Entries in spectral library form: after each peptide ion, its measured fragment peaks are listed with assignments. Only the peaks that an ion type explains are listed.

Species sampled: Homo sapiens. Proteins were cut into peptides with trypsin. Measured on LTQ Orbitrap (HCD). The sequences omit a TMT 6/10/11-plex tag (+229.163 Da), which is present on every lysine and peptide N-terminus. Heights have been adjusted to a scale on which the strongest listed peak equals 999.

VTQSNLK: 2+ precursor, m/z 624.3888
230.170 (999) [whole tag]
301.243 (164) [a(1)]
329.239 (224) [b(1)]
376.276 (236) [y(1)]
430.287 (68) [b(2)]
489.360 (69) [y(2)]
558.344 (53) [b(3)]
603.402 (63) [y(3)]
615.874 (47) [precursor-NH3^2]
759.421 (99) [b(5)]
919.538 (136) [y(6)]
Probability correct: 0.99

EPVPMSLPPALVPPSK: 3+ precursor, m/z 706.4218
167.118 (40) [int. PP-CO]
169.097 (89) [int. PA]
195.113 (125) [int. PP]
230.171 (232) [whole tag]
266.150 (345) [int. PPA]
280.684 (155) [y(3)^2]
282.182 (110) [int. PAL]
298.122 (135) [int. PMS-H2O]
316.133 (62) [int. PMS]
329.211 (238) [y(4)^2]
331.218 (44) [a(1)]
359.213 (202) [b(1)]
376.276 (132) [y(1)]
379.234 (316) [int. LPPA]
456.266 (70) [b(2)]
463.308 (150) [y(2)]
478.303 (115) [int. PPALV]
527.340 (110) [a(3)]
555.335 (477) [b(3)]
560.361 (457) [y(3)]
657.414 (999) [y(4)]
783.428 (94) [b(5)]
842.464 (61) [a(6)]
852.449 (195) [b(6)-H2O]
870.460 (307) [b(6)]
955.549 (120) [a(7)]
965.534 (81) [b(7)-H2O]
983.544 (290) [b(7)]
Probability correct: 0.99